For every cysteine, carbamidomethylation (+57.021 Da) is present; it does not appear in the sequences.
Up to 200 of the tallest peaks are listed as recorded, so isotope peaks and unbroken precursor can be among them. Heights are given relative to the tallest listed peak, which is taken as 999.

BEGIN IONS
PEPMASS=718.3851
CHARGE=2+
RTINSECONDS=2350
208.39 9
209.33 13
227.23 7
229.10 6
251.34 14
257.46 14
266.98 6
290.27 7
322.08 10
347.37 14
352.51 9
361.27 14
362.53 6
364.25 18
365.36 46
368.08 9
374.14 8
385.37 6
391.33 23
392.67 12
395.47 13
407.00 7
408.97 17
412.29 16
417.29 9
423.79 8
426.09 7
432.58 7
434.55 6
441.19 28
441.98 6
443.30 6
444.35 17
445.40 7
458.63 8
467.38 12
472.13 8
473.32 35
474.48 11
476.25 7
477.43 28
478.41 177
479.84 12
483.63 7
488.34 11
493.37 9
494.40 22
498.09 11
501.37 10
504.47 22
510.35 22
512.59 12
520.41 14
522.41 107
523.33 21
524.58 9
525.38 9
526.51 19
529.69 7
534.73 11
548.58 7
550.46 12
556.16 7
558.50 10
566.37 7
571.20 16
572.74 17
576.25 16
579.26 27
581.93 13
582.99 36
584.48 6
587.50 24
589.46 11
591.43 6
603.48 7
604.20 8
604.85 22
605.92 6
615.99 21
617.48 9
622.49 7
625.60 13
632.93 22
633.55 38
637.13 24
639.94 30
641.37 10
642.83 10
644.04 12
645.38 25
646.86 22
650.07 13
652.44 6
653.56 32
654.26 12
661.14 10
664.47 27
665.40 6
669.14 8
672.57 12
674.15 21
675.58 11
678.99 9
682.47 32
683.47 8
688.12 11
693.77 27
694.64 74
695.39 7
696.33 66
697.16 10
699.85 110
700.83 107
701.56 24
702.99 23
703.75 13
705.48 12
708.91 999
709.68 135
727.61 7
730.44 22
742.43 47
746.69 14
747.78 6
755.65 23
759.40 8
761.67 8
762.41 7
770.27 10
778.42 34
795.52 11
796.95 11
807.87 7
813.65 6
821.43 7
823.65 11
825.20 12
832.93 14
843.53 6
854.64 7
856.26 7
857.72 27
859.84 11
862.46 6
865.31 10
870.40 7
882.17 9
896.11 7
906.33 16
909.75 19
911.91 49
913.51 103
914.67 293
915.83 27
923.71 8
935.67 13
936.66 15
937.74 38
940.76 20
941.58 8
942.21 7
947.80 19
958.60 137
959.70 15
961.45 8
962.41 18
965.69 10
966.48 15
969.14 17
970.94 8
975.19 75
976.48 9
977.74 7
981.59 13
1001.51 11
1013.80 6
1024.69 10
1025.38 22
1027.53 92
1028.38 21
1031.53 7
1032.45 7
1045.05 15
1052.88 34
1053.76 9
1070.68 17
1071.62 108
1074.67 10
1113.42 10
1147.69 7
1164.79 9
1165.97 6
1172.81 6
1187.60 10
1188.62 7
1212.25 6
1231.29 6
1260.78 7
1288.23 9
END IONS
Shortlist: {"GITHIGYTDLPSR(+6.02)": 0.99}
Theoretical neutral mass: 1434.7563 Da; Error: -0.4 ppm; Explained intensity: 43%; Cleavages seen: 7 of 12; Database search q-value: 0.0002
Interpreted peaks: 365.36 y3, 391.33 b4-H2O, 478.41 y4, 494.40 a5, 504.47 b5-H2O, 522.41 b5, 523.33 b5 isotope, 582.99 y10²⁺, 633.55 y11²⁺, 708.91 prec-H2O²⁺, 742.43 b7, 914.67 y8, 915.83 y8 isotope, 958.60 b9, 959.70 b9 isotope, 1027.53 y9, 1028.38 y9 isotope, 1071.62 b10

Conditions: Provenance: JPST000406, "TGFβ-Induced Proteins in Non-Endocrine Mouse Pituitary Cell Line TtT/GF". Species sampled: Mus musculus. The study asks which proteins are induced by TGFβ in the mouse pituitary cell line TtT/GF, which has folliculostellate and pericyte-like properties. SILAC was used: vehicle-treated cells in light medium were mixed with heavy-labelled cells treated with TGFβ or with the TGFβ receptor I inhibitor SB431542, in three experiments, with fractionated samples measured twice. Sample conditions: strain: TtT/GF; material: cultured cells; silac mix: vehicle (light) and SB431542 TGFβ receptor I inhibitor (heavy); fraction: fraction 21. Proteins were proteolysed with trypsin. The data come from LTQ Orbitrap. Fragment m/z values are accurate only to about 0.5.